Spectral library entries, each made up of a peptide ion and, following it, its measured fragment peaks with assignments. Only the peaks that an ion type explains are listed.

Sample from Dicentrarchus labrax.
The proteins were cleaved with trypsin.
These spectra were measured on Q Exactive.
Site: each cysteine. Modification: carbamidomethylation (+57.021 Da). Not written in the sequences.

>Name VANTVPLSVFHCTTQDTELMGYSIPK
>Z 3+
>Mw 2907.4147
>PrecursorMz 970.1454
mz,intensity,ion
201.123,8,TV internal
211.144,10,PL internal
216.098,21,NT internal
226.155,17,y2-H2O
227.139,4,y2-NH3
244.165,100,y2
269.124,33,ANT-H2O internal
280.166,9,TVP-H2O internal
285.135,4,FH internal
285.156,19,b3
287.135,16,ANT internal
290.113,5,GYS-H2O internal
297.156,23,NTV-H2O internal
298.176,11,TVP internal
308.124,4,GYS internal
315.166,9,NTV internal
357.249,8,y3
358.208,10,a4
368.193,82,b4-H2O
369.176,6,b4-NH3
386.203,45,b4
397.246,7,VPLS internal
444.281,13,y4
457.277,17,a5
467.261,42,b5-H2O
485.272,16,b5
544.312,4,PLSVF internal
607.345,5,y5
664.366,20,y6
681.371,15,PLSVFH internal
795.406,12,y7
908.490,7,y8
1037.535,4,y9
1138.581,11,y10
1204.076,6,y21-NH3(2+)
1212.583,37,y21(2+)
1213.084,64,y21(2+) 13C
1253.609,8,y11
1262.117,4,y22(2+)
1381.666,4,y12
1482.726,5,y13
1483.723,5,y13 13C
1583.762,9,y14
1743.790,13,y15
1880.857,12,y16
2027.921,5,y17
2028.921,7,y17 13C
Conf.: 99%

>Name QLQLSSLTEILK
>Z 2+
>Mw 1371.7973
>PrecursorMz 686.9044
mz,intensity,ion
101.072,84,a1
102.055,18,immonium E
129.102,82,y1-H2O
130.086,20,y1-NH3
147.113,49,y1
214.155,87,a2
224.139,33,b2-H2O
225.124,37,b2-NH3
242.150,46,b2
242.186,7,y2-H2O
260.198,28,y2
344.182,8,LTE internal
352.198,22,b3-H2O
353.182,100,b3-NH3
370.209,27,b3
373.281,20,y3
466.267,11,b4-NH3
502.324,11,y4
557.328,7,y10-H2O(2+)
603.372,26,y5
677.900,38,precursor-H2O(2+)
716.453,14,y6
803.487,37,y7
890.519,77,y8
982.518,16,b9-H2O
1003.603,54,y9
1095.604,9,b10-H2O
1114.630,15,y10-NH3
1131.664,24,y10
Conf.: 99%